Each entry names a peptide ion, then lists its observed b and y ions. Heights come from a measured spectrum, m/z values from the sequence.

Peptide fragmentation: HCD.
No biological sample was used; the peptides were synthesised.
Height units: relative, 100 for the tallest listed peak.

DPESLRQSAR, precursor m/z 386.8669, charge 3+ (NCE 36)
175.119 = 33 (y1)
213.087 = 6 (b2)
246.156 = 8 (y2)
309.178 = 11 (y5^2+)
333.188 = 17 (y3)
365.720 = 20 (y6^2+)
409.236 = 66 (y7^2+)
461.247 = 29 (y4)
473.757 = 100 (y8^2+)
522.283 = 12 (y9^2+)

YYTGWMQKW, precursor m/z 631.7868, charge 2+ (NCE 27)
205.097 = 43 (y1)
327.134 = 34 (b2)
333.192 = 31 (y2)
428.182 = 7 (b3)
461.251 = 6 (y3)
592.291 = 22 (y4)
778.370 = 12 (y5)
835.392 = 36 (y6)
936.440 = 100 (y7)
1099.503 = 19 (y8)

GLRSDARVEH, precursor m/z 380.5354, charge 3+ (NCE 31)
156.077 = 51 (y1)
171.113 = 5 (b2)
270.648 = 1 (y4^2+)
285.119 = 3 (y2)
306.167 = 100 (y5^2+)
327.214 = 9 (b3)
378.709 = 18 (b7^2+)
384.188 = 5 (y3)
407.196 = 4 (y7^2+)
414.246 = 8 (b4)
492.765 = 22 (b9^2+)
529.273 = 70 (b5)
540.289 = 1 (y4)
600.310 = 2 (b6)
611.326 = 1 (y5)

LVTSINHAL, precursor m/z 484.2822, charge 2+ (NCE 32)
132.102 = 3 (y1)
203.139 = 3 (y2)
213.160 = 56 (b2)
284.166 = 4 (y5^2+)
314.207 = 5 (b3)
340.198 = 39 (y3)
378.206 = 2 (y7^2+)
418.735 = 8 (b8^2+)
454.241 = 30 (y4)
567.325 = 15 (y5)
654.357 = 27 (y6)
755.405 = 100 (y7)
836.462 = 3 (b8)
854.473 = 10 (y8)

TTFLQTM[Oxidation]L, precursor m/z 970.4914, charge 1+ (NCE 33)
203.103 = 17 (b2)
279.137 = 48 (y2)
350.171 = 87 (b3)
380.185 = 100 (y3)
463.255 = 57 (b4)
508.244 = 30 (y4)
591.314 = 17 (b5)

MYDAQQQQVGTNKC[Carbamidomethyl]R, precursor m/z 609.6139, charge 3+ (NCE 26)
295.111 = 11 (b2)
368.182 = 2 (y6^2+)
410.138 = 9 (b3)
481.175 = 2 (b4)
481.745 = 1 (y8^2+)
545.775 = 4 (y9^2+)
609.804 = 22 (y10^2+)
673.833 = 13 (y11^2+)
709.352 = 26 (y12^2+)
735.357 = 8 (y6)
766.865 = 100 (y13^2+)
834.425 = 4 (y7)
848.397 = 46 (y14^2+)
962.484 = 3 (y8)
1090.542 = 2 (y9)

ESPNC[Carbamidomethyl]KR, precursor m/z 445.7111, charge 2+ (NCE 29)
175.119 = 13 (y1)
217.082 = 7 (b2)
303.214 = 5 (y2)
337.674 = 100 (y5^2+)
381.190 = 17 (y6^2+)
463.245 = 12 (y3)
577.287 = 18 (y4)
674.340 = 45 (y5)
761.372 = 6 (y6)

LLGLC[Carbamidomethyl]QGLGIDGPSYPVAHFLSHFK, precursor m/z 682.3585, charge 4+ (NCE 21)
227.175 = 11 (b2)
397.281 = 5 (b4)
510.602 = 41 (y13^3+)
529.609 = 18 (y14^3+)
567.951 = 12 (y15^3+)
591.825 = 17 (y10^2+)
605.646 = 8 (y16^3+)
624.653 = 17 (y17^3+)
673.356 = 24 (y11^2+)
681.355 = 5 (y19^3+)
685.370 = 8 (b6)
716.872 = 6 (y12^2+)
742.392 = 14 (b7)
765.399 = 61 (y13^2+)
793.909 = 62 (y14^2+)
834.086 = 15 (y23^3+)
851.423 = 100 (y15^2+)
855.476 = 17 (b8)
907.965 = 6 (y16^2+)
912.497 = 41 (b9)
936.476 = 29 (y17^2+)
1025.581 = 9 (b10)
1140.608 = 6 (b11)
1182.642 = 6 (y10)
1197.630 = 5 (b12)

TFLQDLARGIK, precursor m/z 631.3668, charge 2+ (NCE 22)
147.113 = 41 (y1)
249.123 = 52 (b2)
317.218 = 9 (y3)
362.207 = 24 (b3)
450.767 = 9 (y8^2+)
490.266 = 6 (b4)
501.772 = 21 (b9^2+)
507.309 = 100 (y9^2+)
580.843 = 13 (y10^2+)
605.293 = 30 (b5)
657.441 = 46 (y6)
772.468 = 37 (y7)
900.526 = 45 (y8)
945.515 = 18 (b8)
1002.537 = 19 (b9)
1013.610 = 41 (y9)
1115.621 = 47 (b10)